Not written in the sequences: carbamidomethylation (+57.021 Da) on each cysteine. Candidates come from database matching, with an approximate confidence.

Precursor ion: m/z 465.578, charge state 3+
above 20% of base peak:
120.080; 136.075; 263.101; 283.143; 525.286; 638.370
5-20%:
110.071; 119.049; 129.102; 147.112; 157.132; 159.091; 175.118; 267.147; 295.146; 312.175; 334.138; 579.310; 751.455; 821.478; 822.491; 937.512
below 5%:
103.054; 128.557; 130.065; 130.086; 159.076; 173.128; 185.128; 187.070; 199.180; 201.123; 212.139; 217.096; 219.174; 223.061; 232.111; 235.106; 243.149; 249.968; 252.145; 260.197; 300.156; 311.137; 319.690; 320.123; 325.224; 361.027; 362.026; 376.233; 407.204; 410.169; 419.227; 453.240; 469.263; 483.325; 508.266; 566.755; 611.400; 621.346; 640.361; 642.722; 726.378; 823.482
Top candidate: YFFDAILNVHR
Chance of being right: 99%
Modified residues: none
Calculated monoisotopic mass: 1393.7143 Da
Explained intensity: 78%
Cleavages seen: 8 of 10
Neutral mass: 1393.712 Da
Residues whose order the peaks leave open: Y1-F2, N8-V9
Fragment assignments: F immonium (120.080), Y immonium (136.075), y5+ (638.370), a2+ (283.143), FD internal (263.101), y4+ (525.286), FDA internal (334.138), y1+ (175.118), y6+ (751.455), y8+ (937.512), H immonium (110.071), y7+ (822.491), AI-CO internal (157.132), y2+ (312.175), y2-NH3+ (295.146), y5++ (319.690), FD-CO internal (235.106), FFD internal (410.169), b2+ (311.137), DA-CO internal (159.076), DAI internal (300.156), y4-NH3+ (508.266), y5-NH3+ (621.346), AI internal (185.128), y8++ (469.263), DA internal (187.070), y6++ (376.233)

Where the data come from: Origin (species): Saccharomycopsis capsularis. Cells scraped from YM agar after 24 days; Preomics iST lysis, LysC/trypsin digestion, optional iST fractionation; C18 nanoLC (60 or 180 min gradient) on Q Exactive, data-dependent top-12 HCD. The enzyme used for digestion was trypsin. Note that the instrument was Q Exactive. Note that fragments of known charge are reported as if singly charged.